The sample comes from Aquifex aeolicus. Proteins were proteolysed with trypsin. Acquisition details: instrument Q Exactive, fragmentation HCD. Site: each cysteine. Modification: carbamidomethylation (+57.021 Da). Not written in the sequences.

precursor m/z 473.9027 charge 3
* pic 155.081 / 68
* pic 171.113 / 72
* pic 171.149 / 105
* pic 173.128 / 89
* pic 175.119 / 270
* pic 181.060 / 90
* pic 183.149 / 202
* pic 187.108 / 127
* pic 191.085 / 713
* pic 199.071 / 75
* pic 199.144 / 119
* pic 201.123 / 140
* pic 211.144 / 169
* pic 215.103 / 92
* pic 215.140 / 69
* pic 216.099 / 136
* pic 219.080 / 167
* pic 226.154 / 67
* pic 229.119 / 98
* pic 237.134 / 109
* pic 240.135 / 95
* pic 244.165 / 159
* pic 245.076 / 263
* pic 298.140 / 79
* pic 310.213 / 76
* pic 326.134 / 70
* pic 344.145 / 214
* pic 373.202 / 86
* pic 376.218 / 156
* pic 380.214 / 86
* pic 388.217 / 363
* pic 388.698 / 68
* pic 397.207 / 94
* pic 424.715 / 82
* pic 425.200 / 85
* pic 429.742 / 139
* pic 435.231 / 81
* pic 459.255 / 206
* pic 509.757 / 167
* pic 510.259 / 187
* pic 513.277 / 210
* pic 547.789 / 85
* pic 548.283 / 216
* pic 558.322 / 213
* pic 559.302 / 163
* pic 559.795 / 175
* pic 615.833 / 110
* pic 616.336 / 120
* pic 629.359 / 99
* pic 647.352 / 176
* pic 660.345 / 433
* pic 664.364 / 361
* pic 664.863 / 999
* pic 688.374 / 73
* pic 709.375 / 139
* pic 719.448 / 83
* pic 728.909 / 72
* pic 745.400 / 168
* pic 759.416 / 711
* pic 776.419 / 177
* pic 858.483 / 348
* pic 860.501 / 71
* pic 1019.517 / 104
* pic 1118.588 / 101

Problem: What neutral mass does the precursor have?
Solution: M = (m/z − 1.00728) × 3 = 1418.686 Da.

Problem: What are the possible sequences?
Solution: SMEDVVVFHAGTK
Probability correct: 99%

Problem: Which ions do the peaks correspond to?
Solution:
376.218,y4+
513.277,y5+
660.345,y6+
759.416,y7+
380.214,y7++
858.483,y8+
429.742,y8++
219.080,b2+
191.085,a2+
326.134,int EDV-H2O
344.145,int EDV

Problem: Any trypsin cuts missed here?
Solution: It has none.

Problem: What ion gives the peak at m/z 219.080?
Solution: m/z 219.080, ion b2+, the first 2 residues (SM), charge 1+.

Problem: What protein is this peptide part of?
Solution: Phosphoribosylamine--glycine ligase (purD, O66949), residues 354 to 366.